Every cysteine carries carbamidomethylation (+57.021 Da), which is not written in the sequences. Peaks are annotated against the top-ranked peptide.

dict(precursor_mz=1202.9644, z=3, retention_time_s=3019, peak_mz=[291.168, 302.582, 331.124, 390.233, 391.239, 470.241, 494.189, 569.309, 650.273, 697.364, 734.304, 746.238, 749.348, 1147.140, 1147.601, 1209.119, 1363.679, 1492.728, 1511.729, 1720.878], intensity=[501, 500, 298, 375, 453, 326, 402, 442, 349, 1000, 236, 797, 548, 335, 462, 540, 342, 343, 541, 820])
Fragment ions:
291.168,y3
331.124,b3
390.233,y4
470.241,PPQF internal
494.189,b4
569.309,PPQFV internal
650.273,b6
697.364,PPQFVQ internal
749.348,b7
1147.601,y11
1209.119,y22^2+
1363.679,y13
1492.728,y14-18
1720.878,y16
Best candidate: DSQYVGVIGIGTPPQFVQPIFDTGSTNLWVVGSK, 90%
Mods: none
Formula: C166H252N40O50
Precursor error: +8.5 ppm
Share of listed intensity explained: 70%

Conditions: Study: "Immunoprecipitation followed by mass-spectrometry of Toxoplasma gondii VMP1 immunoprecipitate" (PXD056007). Sample from Toxoplasma gondii RH. Sample conditions: strain: RH TIR1; material: tachyzoites grown in human foreskin fibroblasts; genotype: parental (RHTIR1); treatment: no auxin (IAA); time: 48 h post-infection; extract: anti-HA immunoprecipitate. Proteins were proteolysed with trypsin. Acquisition: HCD on Q Exactive HF.